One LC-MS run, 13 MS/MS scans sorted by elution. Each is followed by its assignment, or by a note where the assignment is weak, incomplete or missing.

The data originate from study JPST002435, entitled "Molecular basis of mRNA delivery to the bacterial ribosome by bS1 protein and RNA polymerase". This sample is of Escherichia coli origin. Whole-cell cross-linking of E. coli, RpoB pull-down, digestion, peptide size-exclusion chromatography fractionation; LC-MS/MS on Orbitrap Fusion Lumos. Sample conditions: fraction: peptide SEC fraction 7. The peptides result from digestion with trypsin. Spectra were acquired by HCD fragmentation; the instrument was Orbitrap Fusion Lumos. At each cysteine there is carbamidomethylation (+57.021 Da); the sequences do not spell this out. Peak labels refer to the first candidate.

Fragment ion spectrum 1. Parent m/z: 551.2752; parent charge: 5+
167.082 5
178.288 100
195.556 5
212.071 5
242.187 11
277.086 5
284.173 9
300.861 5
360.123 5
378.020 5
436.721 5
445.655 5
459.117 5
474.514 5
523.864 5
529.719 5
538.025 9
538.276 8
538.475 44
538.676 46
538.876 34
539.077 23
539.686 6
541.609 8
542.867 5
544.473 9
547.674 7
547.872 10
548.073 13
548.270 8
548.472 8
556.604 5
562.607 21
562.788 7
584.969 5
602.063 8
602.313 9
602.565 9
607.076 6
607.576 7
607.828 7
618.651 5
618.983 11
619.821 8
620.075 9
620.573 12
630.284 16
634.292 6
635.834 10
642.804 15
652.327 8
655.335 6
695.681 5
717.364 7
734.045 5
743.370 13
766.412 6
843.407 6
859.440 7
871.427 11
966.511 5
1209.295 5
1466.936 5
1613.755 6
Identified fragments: 284.173 = y2 +HK; 630.284 = y4 +CW; 743.370 = y5 +I; 871.427 = y6 +Q; 562.788 = y9²⁺ +GPV; 642.804 = y10²⁺ +C; 277.086 = b2 +M(+15.99)E; 843.407 = b16²⁺; 562.607 = b16³⁺; 634.292 = y10-NH3²⁺; 538.475 = precursor-CH4SO⁵⁺; 547.674 = precursor-H2O⁵⁺; 547.872 = precursor-NH3⁵⁺; 538.676 = precursor-CH4SO⁵⁺+i; 538.876 = precursor-CH4SO⁵⁺+2i; 539.077 = precursor-CH4SO⁵⁺+3i; 548.073 = precursor-NH3⁵⁺+i; 548.270 = precursor-NH3⁵⁺+2i; 548.472 = precursor-NH3⁵⁺+3i
Peptide candidates:
- M(+15.99)EAAGKPTDKPNLVCGPVQICWHK: 90%
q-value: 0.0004; Observed mass: 2751.340 Da

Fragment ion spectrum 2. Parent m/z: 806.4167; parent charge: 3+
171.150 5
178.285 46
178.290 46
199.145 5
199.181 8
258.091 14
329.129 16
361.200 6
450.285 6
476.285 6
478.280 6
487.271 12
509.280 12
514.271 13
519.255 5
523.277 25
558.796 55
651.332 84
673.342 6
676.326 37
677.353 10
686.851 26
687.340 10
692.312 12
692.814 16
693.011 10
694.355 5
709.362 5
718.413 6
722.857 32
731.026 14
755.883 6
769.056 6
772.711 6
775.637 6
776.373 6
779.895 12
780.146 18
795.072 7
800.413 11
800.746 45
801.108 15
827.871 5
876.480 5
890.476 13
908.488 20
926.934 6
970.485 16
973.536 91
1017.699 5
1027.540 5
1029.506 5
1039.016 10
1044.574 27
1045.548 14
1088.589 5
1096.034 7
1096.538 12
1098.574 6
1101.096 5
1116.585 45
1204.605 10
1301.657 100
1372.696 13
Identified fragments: 476.285 = y4; 718.413 = y6 +LE; 876.480 = y8 +GT; 973.536 = y9 +P; 487.271 = y9²⁺; 1044.574 = y10 +A; 1204.605 = y11 +C; 1301.657 = y12 +P; 651.332 = y12²⁺; 1372.696 = y13 +A; 686.851 = y13²⁺; 970.485 = y18²⁺; 1039.016 = y19²⁺ +H; 693.011 = y19³⁺; 1096.034 = y20²⁺ +N; 731.026 = y20³⁺; 478.280 = b4; 694.355 = b6 +SE; 908.488 = b8 +LT; 1045.548 = b9 +H; 523.277 = b9²⁺; 1116.585 = b10 +A; 558.796 = b10²⁺; 687.340 = b12²⁺ +PC; 722.857 = b13²⁺ +A; 890.476 = b8-H2O; 1027.540 = b9-H2O; 514.271 = b9-H2O²⁺; 1098.574 = b10-H2O; 199.181 = a2; 450.285 = a4; 1088.589 = a10; 800.413 = precursor-H2O³⁺; 800.746 = precursor-NH3³⁺; 258.091 = int(PC); 329.129 = int(APC); 1096.538 = y20²⁺+i
Peptide candidates:
- LLNHSELTHAPCAPGTLETLSR: 99%
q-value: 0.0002; From protein: Serine/threonine kinase YeaG (yeaG, P0ACY5); Observed mass: 2416.228 Da

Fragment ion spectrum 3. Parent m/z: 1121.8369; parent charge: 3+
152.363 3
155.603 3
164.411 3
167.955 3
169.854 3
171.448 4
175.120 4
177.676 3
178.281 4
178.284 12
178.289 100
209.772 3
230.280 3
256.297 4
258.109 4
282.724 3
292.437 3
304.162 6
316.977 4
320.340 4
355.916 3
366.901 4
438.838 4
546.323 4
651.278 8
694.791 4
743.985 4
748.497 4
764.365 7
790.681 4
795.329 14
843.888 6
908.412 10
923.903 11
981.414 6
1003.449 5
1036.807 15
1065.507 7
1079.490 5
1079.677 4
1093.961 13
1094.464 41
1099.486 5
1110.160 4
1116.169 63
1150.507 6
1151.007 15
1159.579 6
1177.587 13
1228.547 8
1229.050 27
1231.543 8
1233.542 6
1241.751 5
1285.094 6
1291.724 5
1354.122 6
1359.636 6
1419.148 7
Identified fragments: 175.120 = y1 +R; 304.162 = y2 +E; 651.278 = y5 +SME; 764.365 = y6 +L; 1231.543 = y10; 1359.636 = y11 +K; 1093.961 = y17²⁺; 1150.507 = y18²⁺ +I; 1228.547 = y20²⁺ +GV; 1285.094 = y21²⁺ +I; 258.109 = b2 +EQ; 795.329 = b7; 908.412 = b8 +I; 1177.587 = b11 +GVI; 1099.486 = y9-NH3; 1159.579 = b11-H2O; 1116.169 = precursor-NH3³⁺; 1151.007 = y18²⁺+i
Peptide candidates:
- EQVGDEHIGVIPEDCYYKDQSHLSMEER: 90%
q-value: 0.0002; From protein: Uridine kinase (udk, P0A8F6); Observed mass: 3362.489 Da

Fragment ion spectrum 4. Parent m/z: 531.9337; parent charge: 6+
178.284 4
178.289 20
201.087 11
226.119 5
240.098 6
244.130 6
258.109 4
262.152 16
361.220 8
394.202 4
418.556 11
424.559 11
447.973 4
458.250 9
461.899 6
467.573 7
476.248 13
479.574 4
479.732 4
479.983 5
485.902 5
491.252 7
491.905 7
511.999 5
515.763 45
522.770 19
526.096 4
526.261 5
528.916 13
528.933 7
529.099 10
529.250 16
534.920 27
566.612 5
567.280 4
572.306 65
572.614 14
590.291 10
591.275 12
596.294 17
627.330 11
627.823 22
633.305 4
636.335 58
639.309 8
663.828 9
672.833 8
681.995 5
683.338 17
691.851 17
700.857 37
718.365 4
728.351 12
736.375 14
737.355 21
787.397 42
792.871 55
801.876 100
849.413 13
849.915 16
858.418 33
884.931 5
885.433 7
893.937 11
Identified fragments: 262.152 = y2 +SR; 361.220 = y3 +V; 476.248 = y4 +D; 591.275 = y5 +D; 787.397 = y7 +PV; 394.202 = y7²⁺; 458.250 = y8²⁺ +K; 515.763 = y9²⁺ +D; 572.306 = y10²⁺ +L; 636.335 = y11²⁺ +Q; 424.559 = y11³⁺; 700.857 = y12²⁺ +E; 467.573 = y12³⁺; 736.375 = y13²⁺ +A; 491.252 = y13³⁺; 672.833 = b12²⁺; 737.355 = b13²⁺ +E; 491.905 = b13³⁺; 801.876 = b14²⁺ +E; 534.920 = b14³⁺; 858.418 = b15²⁺ +I; 572.614 = b15³⁺; 893.937 = b16²⁺ +A; 596.294 = b16³⁺; 639.309 = b17³⁺ +E; 681.995 = b18³⁺ +Q; 627.330 = y11-H2O²⁺; 627.823 = y11-NH3²⁺; 691.851 = y12-H2O²⁺; 663.828 = b12-H2O²⁺; 728.351 = b13-H2O²⁺; 792.871 = b14-H2O²⁺; 849.413 = b15-H2O²⁺; 884.931 = b16-H2O²⁺; 528.933 = precursor-H2O⁶⁺; 529.099 = precursor-NH3⁶⁺; 201.087 = int(AE); 240.098 = int(EQ-H2O); 244.130 = int(DK); 258.109 = int(EQ); 849.915 = b15-H2O²⁺+i; 885.433 = b16-H2O²⁺+i
Peptide candidates:
- ELSHKLDHEPSAEEIAEQLDKPVDDVSR: 99%
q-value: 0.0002; From protein: RNA polymerase sigma factor RpoS (rpoS, P13445); Observed mass: 3185.559 Da

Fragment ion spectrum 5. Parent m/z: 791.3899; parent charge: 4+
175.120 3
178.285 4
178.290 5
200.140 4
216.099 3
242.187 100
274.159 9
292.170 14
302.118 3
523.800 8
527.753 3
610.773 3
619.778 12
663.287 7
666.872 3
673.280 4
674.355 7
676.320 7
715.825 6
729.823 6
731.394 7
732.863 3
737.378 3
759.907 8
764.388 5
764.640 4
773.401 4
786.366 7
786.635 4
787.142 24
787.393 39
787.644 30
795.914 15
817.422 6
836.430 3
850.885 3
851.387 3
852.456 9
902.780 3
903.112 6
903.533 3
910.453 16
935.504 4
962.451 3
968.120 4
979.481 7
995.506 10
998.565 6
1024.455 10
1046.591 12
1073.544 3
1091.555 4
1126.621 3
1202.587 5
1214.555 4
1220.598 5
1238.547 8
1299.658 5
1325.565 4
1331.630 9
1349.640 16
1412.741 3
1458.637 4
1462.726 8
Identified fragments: 175.120 = y1 +R; 998.565 = y9; 1126.621 = y10 +Q; 731.394 = y13²⁺ +PTH; 759.907 = y14²⁺ +G; 817.422 = y15²⁺ +D; 910.453 = y17²⁺ +GE; 995.506 = y19²⁺ +GL; 902.780 = y25³⁺; 674.355 = y12-NH3²⁺; 903.112 = y25³⁺+i
Peptide candidates:
- (-17.03)-QVM(+15.99)VYTHDSIGLGEDGPTHQPVEQVASLR: 90%
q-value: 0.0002; From protein: Transketolase 1 (tktA, P27302); Observed mass: 3161.530 Da

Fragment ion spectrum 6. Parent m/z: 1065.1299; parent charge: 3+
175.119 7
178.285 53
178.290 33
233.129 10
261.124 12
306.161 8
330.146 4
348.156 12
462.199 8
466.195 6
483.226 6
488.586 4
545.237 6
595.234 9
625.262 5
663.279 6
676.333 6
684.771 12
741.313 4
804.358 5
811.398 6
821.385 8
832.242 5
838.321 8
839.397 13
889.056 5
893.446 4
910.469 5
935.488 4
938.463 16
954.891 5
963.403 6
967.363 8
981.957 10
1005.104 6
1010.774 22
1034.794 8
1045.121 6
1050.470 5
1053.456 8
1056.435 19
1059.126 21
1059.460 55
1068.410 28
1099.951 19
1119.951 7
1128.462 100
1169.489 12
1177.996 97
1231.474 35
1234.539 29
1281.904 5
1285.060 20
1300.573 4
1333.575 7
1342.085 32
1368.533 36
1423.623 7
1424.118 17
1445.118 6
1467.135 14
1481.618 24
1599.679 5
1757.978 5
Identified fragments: 175.119 = y1 +R; 306.161 = y2 +M; 595.234 = y4 +CE; 838.321 = y6 +NE; 967.363 = y7 +E; 1068.410 = y8 +T; 1231.474 = y9 +Y; 1368.533 = y10 +H; 684.771 = y10²⁺; 1481.618 = y11 +L; 741.313 = y11²⁺; 963.403 = y15²⁺; 1056.435 = y17²⁺ +GE; 1099.951 = y18²⁺ +S; 1128.462 = y19²⁺ +G; 1177.996 = y20²⁺ +V; 1234.539 = y21²⁺ +I; 1285.060 = y22²⁺ +T; 1342.085 = y23²⁺ +N; 1423.623 = y24²⁺ +Y; 1467.135 = y25²⁺ +S; 1010.774 = y26³⁺ +P; 261.124 = b2 +YP; 348.156 = b3 +S; 625.262 = b5 +YN; 839.397 = b7 +TI; 938.463 = b8 +V; 1599.679 = b15; 981.957 = b18²⁺ +ILH; 954.891 = y15-NH3²⁺; 1119.951 = y19-NH3²⁺; 1169.489 = y20-NH3²⁺; 1333.575 = y23-NH3²⁺; 330.146 = b3-H2O; 821.385 = b7-H2O; 233.129 = a2; 811.398 = a7; 910.469 = a8; 1059.126 = precursor-H2O³⁺; 1059.460 = precursor-NH3³⁺; 462.199 = int(PSYN); 466.195 = int(SYNT); 676.333 = int(PSYNTI); 1424.118 = y24²⁺+i
Peptide candidates:
- YPSYNTIVGSGENGCILHYTENECEMR: 99%
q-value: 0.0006; From protein: Xaa-Pro aminopeptidase (pepP, P15034); Observed mass: 3192.368 Da

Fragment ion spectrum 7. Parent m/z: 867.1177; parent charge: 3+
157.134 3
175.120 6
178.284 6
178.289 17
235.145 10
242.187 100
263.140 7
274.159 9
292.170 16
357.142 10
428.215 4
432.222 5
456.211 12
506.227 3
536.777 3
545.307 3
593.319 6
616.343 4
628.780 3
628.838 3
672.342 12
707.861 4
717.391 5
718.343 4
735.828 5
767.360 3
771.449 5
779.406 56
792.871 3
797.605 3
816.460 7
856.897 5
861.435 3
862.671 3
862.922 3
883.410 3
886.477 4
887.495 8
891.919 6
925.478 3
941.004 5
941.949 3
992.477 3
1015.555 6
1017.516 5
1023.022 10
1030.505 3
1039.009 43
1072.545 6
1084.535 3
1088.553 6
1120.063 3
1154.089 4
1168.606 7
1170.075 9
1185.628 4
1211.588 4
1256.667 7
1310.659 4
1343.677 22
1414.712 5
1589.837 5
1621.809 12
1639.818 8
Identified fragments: 175.120 = y1 +R; 771.449 = y7; 886.477 = y8 +D; 1017.516 = y9 +M; 1088.553 = y10 +A; 1343.677 = y13 +PSA; 672.342 = y13²⁺; 1414.712 = y14 +A; 707.861 = y14²⁺; 925.478 = b11; 1072.545 = b12 +F; 1185.628 = b13 +I; 1256.667 = b14 +A; 1168.606 = b13-NH3; 861.435 = precursor-NH3³⁺
Peptide candidates:
- QAVVAAAAGADFIAPSAAMDGQVQAIR: 90%
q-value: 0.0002; From protein: Delta-aminolevulinic acid dehydratase (hemB, P0ACB2); Observed mass: 2598.331 Da

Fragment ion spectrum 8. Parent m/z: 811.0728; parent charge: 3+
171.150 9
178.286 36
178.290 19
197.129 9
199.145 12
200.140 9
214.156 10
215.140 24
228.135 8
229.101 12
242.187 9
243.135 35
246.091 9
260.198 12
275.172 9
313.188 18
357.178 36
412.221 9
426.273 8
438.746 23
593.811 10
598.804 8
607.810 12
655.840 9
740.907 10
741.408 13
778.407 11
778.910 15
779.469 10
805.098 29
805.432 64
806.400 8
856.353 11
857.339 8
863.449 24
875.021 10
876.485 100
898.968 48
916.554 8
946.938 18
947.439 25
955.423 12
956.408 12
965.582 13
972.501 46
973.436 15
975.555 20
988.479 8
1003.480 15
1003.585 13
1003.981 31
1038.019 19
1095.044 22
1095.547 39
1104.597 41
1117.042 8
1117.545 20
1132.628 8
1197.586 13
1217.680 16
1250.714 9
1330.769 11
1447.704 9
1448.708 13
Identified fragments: 260.198 = y2 +LK; 1447.704 = y12; 946.938 = y16²⁺; 1003.480 = y17²⁺ +I; 1117.042 = y19²⁺ +NI; 199.145 = b2 +VV; 313.188 = b3 +N; 426.273 = b4 +I; 242.187 = y2-H2O; 171.150 = a2; 947.439 = y16²⁺+i; 1003.981 = y17²⁺+i; 1117.545 = y19²⁺+i; 1448.708 = y12+i
Peptide candidates:
- VVNIINAMEPEMEKLSDEELK: 90%
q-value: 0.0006; From protein: Protein translocase subunit SecA (secA, Q8X996); Observed mass: 2430.197 Da

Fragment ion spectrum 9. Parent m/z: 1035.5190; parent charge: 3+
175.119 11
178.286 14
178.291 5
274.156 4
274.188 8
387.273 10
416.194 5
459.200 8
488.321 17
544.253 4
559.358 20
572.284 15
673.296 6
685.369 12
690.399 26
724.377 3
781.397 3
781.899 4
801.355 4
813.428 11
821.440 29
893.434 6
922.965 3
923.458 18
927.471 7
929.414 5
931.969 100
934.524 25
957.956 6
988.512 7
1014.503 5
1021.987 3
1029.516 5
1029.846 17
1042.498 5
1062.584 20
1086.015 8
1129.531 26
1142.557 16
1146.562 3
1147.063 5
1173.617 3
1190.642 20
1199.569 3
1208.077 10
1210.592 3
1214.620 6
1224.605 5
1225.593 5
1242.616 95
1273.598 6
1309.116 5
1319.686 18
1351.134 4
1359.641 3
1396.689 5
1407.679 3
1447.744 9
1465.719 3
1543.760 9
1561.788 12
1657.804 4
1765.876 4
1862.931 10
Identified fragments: 175.119 = y1 +R; 274.188 = y2 +V; 387.273 = y3 +L; 488.321 = y4 +T; 559.358 = y5 +A; 690.399 = y6 +M; 821.440 = y7 +M; 934.524 = y8 +L; 1062.584 = y9 +Q; 1190.642 = y10 +Q; 1319.686 = y11 +E; 1447.744 = y12 +Q; 724.377 = y12²⁺; 1561.788 = y13 +N; 781.397 = y13²⁺; 1765.876 = y15 +GF; 1862.931 = y16 +P; 931.969 = y16²⁺; 988.512 = y17²⁺ +L; 1146.562 = y20²⁺ +NSD; 1210.592 = y21²⁺ +Q; 459.200 = b4; 572.284 = b5 +I; 685.369 = b6 +L; 813.428 = b7 +Q; 927.471 = b8 +N; 1014.503 = b9 +S; 1129.531 = b10 +D; 1242.616 = b11 +L; 1396.689 = b13 +PG; 1543.760 = b14 +F; 1657.804 = b15 +N; 893.434 = b16²⁺ +Q; 957.956 = b17²⁺ +E; 1021.987 = b18²⁺ +Q; 1086.015 = b19²⁺ +Q; 1142.557 = b20²⁺ +L; 1208.077 = b21²⁺ +M; 1273.598 = b22²⁺ +M; 1309.116 = b23²⁺ +A; 1359.641 = b24²⁺ +T; 1465.719 = b26²⁺ +LV; 1173.617 = y10-NH3; 922.965 = y16-H2O²⁺; 923.458 = y16-NH3²⁺; 1224.605 = b11-H2O; 1225.593 = b11-NH3; 1199.569 = b21-NH3²⁺; 1351.134 = b24-NH3²⁺; 1407.679 = b25-NH3²⁺; 1214.620 = a11; 1029.516 = precursor-H2O³⁺; 1029.846 = precursor-NH3³⁺; 416.194 = int(PGFN); 544.253 = int(PGFNQ); 673.296 = int(PGFNQE); 781.899 = y13²⁺+i; 1147.063 = y20²⁺+i
Peptide candidates:
- HSAYILQNSDLPGFNQEQQLMMATLVR: 99%
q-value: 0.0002; From protein: Exopolyphosphatase (ppx, P0AFL8); Observed mass: 3103.535 Da

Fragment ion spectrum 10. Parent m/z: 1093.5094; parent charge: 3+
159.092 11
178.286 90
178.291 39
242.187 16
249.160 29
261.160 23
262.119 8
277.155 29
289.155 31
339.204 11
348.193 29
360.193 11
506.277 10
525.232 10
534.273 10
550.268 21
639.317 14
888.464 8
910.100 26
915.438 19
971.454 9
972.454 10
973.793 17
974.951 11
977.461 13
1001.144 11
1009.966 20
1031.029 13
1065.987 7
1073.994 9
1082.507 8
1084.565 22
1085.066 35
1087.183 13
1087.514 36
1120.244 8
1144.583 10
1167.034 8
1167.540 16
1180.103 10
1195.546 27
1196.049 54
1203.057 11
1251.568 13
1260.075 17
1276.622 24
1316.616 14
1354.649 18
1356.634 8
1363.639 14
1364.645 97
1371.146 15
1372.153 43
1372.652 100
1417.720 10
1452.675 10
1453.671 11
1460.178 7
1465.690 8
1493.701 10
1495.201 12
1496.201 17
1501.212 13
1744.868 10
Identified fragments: 1144.583 = y20²⁺; 1180.103 = y21²⁺ +A; 1354.649 = y24²⁺ +SDM(+15.99); 1087.514 = precursor-H2O³⁺
Peptide candidates:
- MYEFSDM(+15.99)AEVESTLEQLANREDGPFVVR: 55%
Observed mass: 3277.506 Da

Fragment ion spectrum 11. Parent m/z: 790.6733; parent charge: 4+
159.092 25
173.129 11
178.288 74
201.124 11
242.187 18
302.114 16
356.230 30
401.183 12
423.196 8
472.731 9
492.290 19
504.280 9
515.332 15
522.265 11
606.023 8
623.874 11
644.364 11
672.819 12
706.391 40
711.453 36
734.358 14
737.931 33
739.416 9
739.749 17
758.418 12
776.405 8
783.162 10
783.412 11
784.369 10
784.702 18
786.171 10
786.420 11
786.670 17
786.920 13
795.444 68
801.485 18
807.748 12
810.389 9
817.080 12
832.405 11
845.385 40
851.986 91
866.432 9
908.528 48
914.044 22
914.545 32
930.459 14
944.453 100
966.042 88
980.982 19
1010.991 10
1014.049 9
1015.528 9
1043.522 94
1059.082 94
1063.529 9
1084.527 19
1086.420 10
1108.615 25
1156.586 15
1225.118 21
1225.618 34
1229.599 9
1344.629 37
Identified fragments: 515.332 = y4; 711.453 = y6 +PV; 356.230 = y6²⁺; 623.874 = y10²⁺; 737.931 = y12²⁺ +EV; 492.290 = y12³⁺; 795.444 = y13²⁺ +D; 851.986 = y14²⁺ +L; 908.528 = y15²⁺ +I; 606.023 = y15³⁺; 966.042 = y16²⁺ +D; 644.364 = y16³⁺; 1059.082 = y17²⁺ +W; 706.391 = y17³⁺; 1108.615 = y18²⁺ +V; 739.416 = y18³⁺; 845.385 = b7; 423.196 = b7²⁺; 944.453 = b8 +V; 472.731 = b8²⁺; 1043.522 = b9 +V; 522.265 = b9²⁺; 1229.599 = b10 +W; 1344.629 = b11 +D; 672.819 = b11²⁺; 1156.586 = b19²⁺; 1225.118 = b20²⁺ +H; 817.080 = b20³⁺; 1015.528 = a9; 786.171 = precursor-H2O⁴⁺; 786.420 = precursor-NH3⁴⁺; 302.114 = int(WD); 401.183 = int(VWD); 159.092 = W immonium; 739.749 = y18³⁺+i; 786.670 = precursor-NH3⁴⁺+i; 786.920 = precursor-NH3⁴⁺+2i; 1225.618 = b20²⁺+i
Peptide candidates:
- MVEREEAVVWDILDEVIREHPVLLNR: 90%
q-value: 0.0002; From protein: DNA-directed RNA polymerase subunit beta' (rpoC, P0A8T8); Observed mass: 3158.664 Da

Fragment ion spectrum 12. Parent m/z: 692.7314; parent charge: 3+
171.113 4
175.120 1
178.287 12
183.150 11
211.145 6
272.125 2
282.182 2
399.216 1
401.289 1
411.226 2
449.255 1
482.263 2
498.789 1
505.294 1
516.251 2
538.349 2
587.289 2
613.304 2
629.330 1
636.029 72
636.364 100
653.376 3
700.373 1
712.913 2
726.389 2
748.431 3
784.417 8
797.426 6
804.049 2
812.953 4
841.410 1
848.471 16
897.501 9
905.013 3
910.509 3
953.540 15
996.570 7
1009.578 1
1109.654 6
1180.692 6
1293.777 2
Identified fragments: 175.120 = y1 +R; 401.289 = y3 +LL; 538.349 = y4 +H; 653.376 = y5 +D; 784.417 = y6 +M; 897.501 = y7 +L; 449.255 = y7²⁺; 996.570 = y8 +V; 498.789 = y8²⁺; 1109.654 = y9 +I; 1180.692 = y10 +A; 1293.777 = y11 +L; 712.913 = y12²⁺ +M; 748.431 = y13²⁺ +A; 812.953 = y14²⁺ +E; 848.471 = y15²⁺ +A; 905.013 = y16²⁺ +I; 953.540 = y17²⁺ +P; 636.029 = y17³⁺; 171.113 = b2 +AV; 272.125 = int(AEA); 282.182 = int(PIA); 411.226 = int(PIAE); 482.263 = int(PIAEA); 613.304 = int(PIAEAM); 636.364 = y17³⁺+i
Peptide candidates:
- AVPIAEAMLAIVLMDHLLR: 99%
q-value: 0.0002; From protein: Chorismate synthase (aroC, P63610); Observed mass: 2075.172 Da

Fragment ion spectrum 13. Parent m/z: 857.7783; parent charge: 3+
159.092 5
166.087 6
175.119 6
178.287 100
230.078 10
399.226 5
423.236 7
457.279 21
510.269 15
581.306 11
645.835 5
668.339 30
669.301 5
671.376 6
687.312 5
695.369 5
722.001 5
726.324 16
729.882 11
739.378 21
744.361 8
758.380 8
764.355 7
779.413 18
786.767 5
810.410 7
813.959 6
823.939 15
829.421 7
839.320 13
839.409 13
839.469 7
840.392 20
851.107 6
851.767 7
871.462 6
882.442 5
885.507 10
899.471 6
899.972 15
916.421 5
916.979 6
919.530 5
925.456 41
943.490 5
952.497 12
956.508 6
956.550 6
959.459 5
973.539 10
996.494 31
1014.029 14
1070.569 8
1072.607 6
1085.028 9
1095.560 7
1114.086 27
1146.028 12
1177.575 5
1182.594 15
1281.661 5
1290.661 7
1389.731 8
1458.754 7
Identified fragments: 175.119 = y1 +R; 423.236 = y3 +TF; 510.269 = y4 +S; 581.306 = y5 +A; 668.339 = y6 +S; 739.378 = y7 +A; 925.456 = y8 +W; 996.494 = y9 +A; 1095.560 = y10 +V; 1182.594 = y11 +S; 1281.661 = y12 +V; 1177.575 = b12; 1290.661 = b13 +L; 1389.731 = b14 +V; 943.490 = b10-H2O; 1458.754 = b15-H2O; 851.767 = precursor-H2O³⁺; 159.092 = W immonium
Peptide candidates:
- FAIADSGLSVSELVSVAWASASTFR: 99%
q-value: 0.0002; From protein: Catalase-peroxidase 1 (katG1, Q7A978); Observed mass: 2570.313 Da